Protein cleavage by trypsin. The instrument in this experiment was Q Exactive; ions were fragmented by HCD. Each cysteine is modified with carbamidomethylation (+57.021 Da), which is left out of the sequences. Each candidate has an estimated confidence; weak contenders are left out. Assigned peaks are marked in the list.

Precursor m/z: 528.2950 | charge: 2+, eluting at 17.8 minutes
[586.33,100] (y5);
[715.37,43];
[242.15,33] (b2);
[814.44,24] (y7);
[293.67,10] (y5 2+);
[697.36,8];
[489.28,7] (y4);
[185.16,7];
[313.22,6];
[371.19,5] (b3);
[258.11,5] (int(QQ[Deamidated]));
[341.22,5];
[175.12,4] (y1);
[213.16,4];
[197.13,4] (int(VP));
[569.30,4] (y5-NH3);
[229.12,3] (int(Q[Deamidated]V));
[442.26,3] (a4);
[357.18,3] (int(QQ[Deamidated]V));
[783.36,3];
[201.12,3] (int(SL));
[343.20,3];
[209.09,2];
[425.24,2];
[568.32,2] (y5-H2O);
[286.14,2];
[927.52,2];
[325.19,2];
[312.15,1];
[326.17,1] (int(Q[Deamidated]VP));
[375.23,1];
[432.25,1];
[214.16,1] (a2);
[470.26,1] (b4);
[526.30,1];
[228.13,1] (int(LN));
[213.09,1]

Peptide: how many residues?
Residue count: 9.

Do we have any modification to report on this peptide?
The answer is yes: deamidation on Q3.

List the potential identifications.
- LQQ[Deamidated]VPSLNR: 0.99

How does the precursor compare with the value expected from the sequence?
The mass error is -1.6 ppm, as the calculated m/z is 528.2958.

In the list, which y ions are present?
y1, y4, y5 and y7.

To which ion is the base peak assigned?
The signal at m/z 586.33 corresponds to y5, namely the last 5 residues (PSLNR), charge 1+.

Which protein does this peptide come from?
Uncharacterized protein LOC104218397 isoform X1 (LOC104218397, A0A1U7VLF0, Nicotiana sylvestris), residues 140 to 148; it is shared, with other genes numbering 1.